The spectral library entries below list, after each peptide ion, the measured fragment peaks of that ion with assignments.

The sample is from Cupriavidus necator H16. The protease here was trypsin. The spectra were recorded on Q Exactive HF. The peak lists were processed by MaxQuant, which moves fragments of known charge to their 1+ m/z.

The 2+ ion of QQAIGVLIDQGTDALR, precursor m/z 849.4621
311.135 = 100 b3-NH3 / 481.240 = 88 b5-NH3 / 1101.588 = 66 y10 / 424.219 = 62 b4-NH3
1257.676 = 51 y12 / 875.415 = 49 y8 / 988.504 = 47 y9 / 240.099 = 47 b2-NH3
396.223 = 38 / 760.397 = 30 y7 / 175.119 = 29 y1 / 580.308 = 28 b6-NH3
359.239 = 23 y3 / 211.735 = 17 / 270.181 = 17 int IGV / 157.134 = 16
1102.606 = 16 / 632.338 = 13 y6 / 552.312 = 11 / 283.141 = 11
743.372 = 10 y7-NH3 / 693.403 = 7 b7-NH3 / 129.103 = 6 int GV-CO / 199.182 = 6
157.097 = 6 int GV / 1200.667 = 6 y11 / 344.265 = 6 / 211.480 = 5
529.594 = 5 / 173.118 = 5 / 692.044 = 5 / 113.727 = 5
329.630 = 5 / 209.252 = 4
Posterior probability: 0.99

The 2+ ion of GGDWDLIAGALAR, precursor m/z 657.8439
159.092 = 100 immonium W / 558.337 = 75 y6 / 671.419 = 53 y7 / 487.299 = 38 y5
899.531 = 36 y9 / 784.505 = 32 y8 / 175.119 = 23 y1 / 302.113 = 23 int DW
230.077 = 16 b3 / 130.065 = 12 / 388.162 = 11 a4 / 285.086 = 10
274.118 = 9 int DW-CO / 599.245 = 8 / 115.051 = 8 b2 / 132.081 = 8
158.093 = 7 y1-NH3 / 531.184 = 7 b5 / 187.087 = 6 / 343.163 = 6
342.210 = 6 y3-NH3 / 359.240 = 6 y3 / 430.279 = 6 y4 / 313.185 = 6 int IAGA
644.270 = 6 b6 / 159.077 = 6 / 415.198 = 5 int WDL / 246.157 = 5 y2
229.130 = 5 y2-NH3 / 513.175 = 4 b5-H2O / 173.056 = 4 int GD / 285.192 = 4
170.060 = 4 / 242.150 = 4 int IAG / 485.183 = 4 / 200.102 = 4 int AGA
417.139 = 4 int DWD / 345.105 = 4 / 416.153 = 3 b4 / 115.087 = 3
202.085 = 3 a3 / 189.334 = 3 / 155.117 = 3 / 214.657 = 3
185.128 = 3 int IA / 171.112 = 3 / 143.046 = 3 / 162.663 = 2
141.187 = 2
Posterior probability: 0.99

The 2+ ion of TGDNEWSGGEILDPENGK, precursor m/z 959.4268
544.273 = 100 y5 / 318.178 = 20 y3 / 659.300 = 18 y6 / 1215.591 = 16 y12
517.189 = 12 b5 / 527.248 = 11 y5-NH3 / 204.135 = 10 y2 / 1128.551 = 10 y11
274.105 = 10 b3 / 500.163 = 9 b5-NH3 / 159.093 = 9 immonium W / 244.093 = 9 int NE
772.383 = 9 y7 / 129.103 = 7 y1-H2O / 526.263 = 7 y5-H2O / 1401.672 = 6 y13
159.077 = 6 b2 / 341.147 = 5 int PEN / 301.152 = 5 y3-NH3 / 230.077 = 5 int DN
472.169 = 5 / 482.151 = 5 / 371.121 = 4 b4-NH3 / 447.220 = 4 y4
147.113 = 4 y1 / 885.473 = 4 y8 / 388.143 = 4 b4 / 287.099 = 4 int GDN
359.119 = 4 int DNE / 331.125 = 4 int SGGE / 499.181 = 3 b5-H2O / 130.087 = 3 y1-NH3
703.263 = 3 b6 / 686.243 = 3 b6-NH3 / 130.065 = 3 / 658.247 = 3
343.127 = 3 / 444.206 = 3 / 1129.537 = 3 / 199.109 = 3
226.082 = 3 int NE-H2O / 370.136 = 3 b4-H2O / 430.170 = 3 int NEW / 642.273 = 3 y6-NH3
342.132 = 2 int DPE / 488.893 = 2 / 106.526 = 2 / 489.195 = 2 a5
185.346 = 2
Posterior probability: 0.99